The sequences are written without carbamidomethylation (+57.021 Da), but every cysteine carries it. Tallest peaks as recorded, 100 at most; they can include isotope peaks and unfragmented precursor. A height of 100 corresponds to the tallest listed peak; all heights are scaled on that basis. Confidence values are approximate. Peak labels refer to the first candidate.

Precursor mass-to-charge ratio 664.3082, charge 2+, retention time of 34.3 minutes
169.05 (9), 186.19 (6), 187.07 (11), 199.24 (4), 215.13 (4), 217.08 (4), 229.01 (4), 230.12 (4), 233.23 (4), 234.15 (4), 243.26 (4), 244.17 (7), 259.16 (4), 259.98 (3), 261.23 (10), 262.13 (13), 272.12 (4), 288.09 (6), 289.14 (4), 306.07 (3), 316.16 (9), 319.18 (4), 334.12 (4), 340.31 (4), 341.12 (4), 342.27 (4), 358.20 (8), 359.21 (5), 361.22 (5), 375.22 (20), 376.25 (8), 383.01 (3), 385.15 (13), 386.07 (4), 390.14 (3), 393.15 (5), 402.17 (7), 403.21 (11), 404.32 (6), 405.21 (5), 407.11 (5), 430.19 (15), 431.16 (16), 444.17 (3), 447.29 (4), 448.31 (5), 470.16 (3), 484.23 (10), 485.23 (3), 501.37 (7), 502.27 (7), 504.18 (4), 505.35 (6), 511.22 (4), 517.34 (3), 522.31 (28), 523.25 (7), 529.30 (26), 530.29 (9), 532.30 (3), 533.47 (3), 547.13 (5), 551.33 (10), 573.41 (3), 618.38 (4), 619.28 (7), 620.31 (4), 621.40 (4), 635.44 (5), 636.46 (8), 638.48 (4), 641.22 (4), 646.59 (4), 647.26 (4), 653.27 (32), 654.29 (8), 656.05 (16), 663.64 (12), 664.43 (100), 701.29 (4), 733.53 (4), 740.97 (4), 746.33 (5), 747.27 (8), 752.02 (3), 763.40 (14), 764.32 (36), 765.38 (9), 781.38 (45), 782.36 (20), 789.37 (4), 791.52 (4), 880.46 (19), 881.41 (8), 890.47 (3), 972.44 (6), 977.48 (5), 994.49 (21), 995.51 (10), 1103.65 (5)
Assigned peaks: y2 +NK = 261.23 | y3 +N = 375.22 | y4 +F = 522.31 | y5 +M = 653.27 | y6 +Q = 781.38 | y7 +V = 880.46 | y8 +N = 994.49 | b2 +EG = 187.07 | b3 +F = 334.12 | b4 +N = 448.31 | y2-NH3 = 244.17 | y3-NH3 = 358.20 | y6-NH3 = 764.32 | y8-NH3 = 977.48 | b2-H2O = 169.05 | b3-H2O = 316.16 | b4-H2O = 430.19 | b4-NH3 = 431.16 | b5-H2O = 529.30 | b7-NH3 = 789.37 | a3 = 306.07 | y4 M+1 = 523.25 | y5 M+1 = 654.29 | y6-NH3 M+1 = 765.38 | y6 M+1 = 782.36 | y7 M+1 = 881.41 | y8 M+1 = 995.51
Hits:
1) EGFNVQMFNNK: almost certain, 99%
Modified residues: none; Precursor error: -0.6 ppm; Intensity explained: 44%; Bond coverage: 8 of 10; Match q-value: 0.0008; Measured neutral mass: 1326.602 Da; Order not fixed by the main ion series: E1-G2, N10-K11

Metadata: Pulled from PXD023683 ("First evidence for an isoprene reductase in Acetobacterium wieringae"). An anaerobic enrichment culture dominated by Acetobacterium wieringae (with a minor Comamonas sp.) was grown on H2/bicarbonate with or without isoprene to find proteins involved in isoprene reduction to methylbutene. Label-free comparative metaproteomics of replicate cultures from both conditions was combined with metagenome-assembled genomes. Recorded for this sample: organism: enrichment culture (Acetobacterium wieringae and Comamonas sp.); material: cells; medium: H2/bicarbonate minimal medium; treatment: isoprene; time: 10 days. Proteolysis: trypsin. Measured on Orbitrap Fusion Lumos (HCD). Fragments were measured at unit resolution, so match them within 0.5 m/z.